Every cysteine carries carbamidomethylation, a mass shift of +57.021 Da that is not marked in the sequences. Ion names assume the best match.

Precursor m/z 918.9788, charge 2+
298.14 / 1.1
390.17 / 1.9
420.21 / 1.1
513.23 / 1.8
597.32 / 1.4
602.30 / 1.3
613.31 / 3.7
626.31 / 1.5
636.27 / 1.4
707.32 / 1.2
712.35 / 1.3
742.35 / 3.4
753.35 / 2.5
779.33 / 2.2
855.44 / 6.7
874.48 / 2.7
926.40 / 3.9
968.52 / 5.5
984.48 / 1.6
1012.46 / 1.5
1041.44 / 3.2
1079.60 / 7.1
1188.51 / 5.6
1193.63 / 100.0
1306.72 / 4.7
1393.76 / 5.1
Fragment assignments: 1193.63 (y(9)); 855.44 (y(6)); 968.52 (y(7)); 1393.76 (y(11)); 1306.72 (y(10)); 613.31 (y(4)); 742.35 (y(5)); 513.23 (b(5)-H2O); 626.31 (b(6)-H2O); 597.32 (y(9)++)
Sequence: TLDNSLPQLLEYQFR
ID confidence: 99%
Mods: none | Molecular formula: C83H129N21O26 | Monoisotopic mass: 1835.9418 Da | Mass error: +0.7 ppm | Bond coverage: 7 of 14 | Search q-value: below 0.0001 | Residues whose order the peaks leave open: T1-N4, P7-Q8, Y12-R15
Likely also present: LDSVESVLPYEYTAFDFCQASEGK/3 at m/z 919.09, with 420.21 (y(4)); 779.33 (y(7)); 926.40 (y(8)); 1188.51 (y(10))

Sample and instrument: Species in the dataset: Homo sapiens and Toxoplasma gondii RH. Sample conditions: strain: RH AP2XII-1 mAID / AP2XI-2 mAID; material: infected human foreskin fibroblast cells; genotype: AP2XII-1 and AP2XI-2 conditional double knockdown (auxin-inducible degron); treatment: indole-3-acetic acid (AP2 depletion); time: 48 h; medium: DMEM with 10% fetal bovine serum. Cleaved with trypsin. Instrument | Q Exactive HF.